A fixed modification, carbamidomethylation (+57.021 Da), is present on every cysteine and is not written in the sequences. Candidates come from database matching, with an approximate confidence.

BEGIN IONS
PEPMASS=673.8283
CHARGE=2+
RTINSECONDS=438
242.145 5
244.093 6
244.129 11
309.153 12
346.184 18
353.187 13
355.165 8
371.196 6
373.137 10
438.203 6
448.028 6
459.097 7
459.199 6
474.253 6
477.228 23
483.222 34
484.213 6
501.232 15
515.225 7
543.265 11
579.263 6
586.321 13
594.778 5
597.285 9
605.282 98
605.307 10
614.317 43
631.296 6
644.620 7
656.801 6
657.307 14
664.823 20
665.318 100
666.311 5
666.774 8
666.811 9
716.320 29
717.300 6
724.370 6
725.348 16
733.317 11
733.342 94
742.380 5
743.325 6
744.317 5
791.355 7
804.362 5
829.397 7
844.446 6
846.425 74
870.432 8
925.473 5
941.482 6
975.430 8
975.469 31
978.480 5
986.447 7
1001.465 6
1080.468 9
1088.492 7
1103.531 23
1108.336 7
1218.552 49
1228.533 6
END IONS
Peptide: KDQEIQQMNGR, probability 99%
Mods: none | Formula: C53H91N19O20S | Calculated monoisotopic mass: 1345.6408 Da | Backbone bonds with an ion: 8 of 10
Fragment ions: {"y3+": 346.184, "y4+": 477.228, "y5+": 605.282, "y6+": 733.342, "y7+": 846.425, "y8+": 975.469, "y9+": 1103.531, "y10+": 1218.552, "b2+": 244.129, "b4+": 501.232, "b5+": 614.317, "b6+": 742.380, "b7+": 870.432, "b8+": 1001.465, "y6-NH3+": 716.320, "y7-NH3+": 829.397, "y9-H2O++": 543.265, "b3-NH3+": 355.165, "b4-H2O+": 483.222, "b5-NH3+": 597.285, "b6-H2O+": 724.370, "b6-NH3+": 725.348, "a5+": 586.321, "precursor-H2O++": 664.823, "precursor-NH3++": 665.318, "internal DQ": 244.093, "internal QEI": 371.196, "internal DQE": 373.137}

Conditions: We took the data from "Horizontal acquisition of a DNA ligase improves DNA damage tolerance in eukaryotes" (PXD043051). Organism of origin: Adineta vaga. Experimental condition: material: whole animal soluble protein extract. Proteins were cut into peptides with trypsin. Note that the instrument was timsTOF Pro.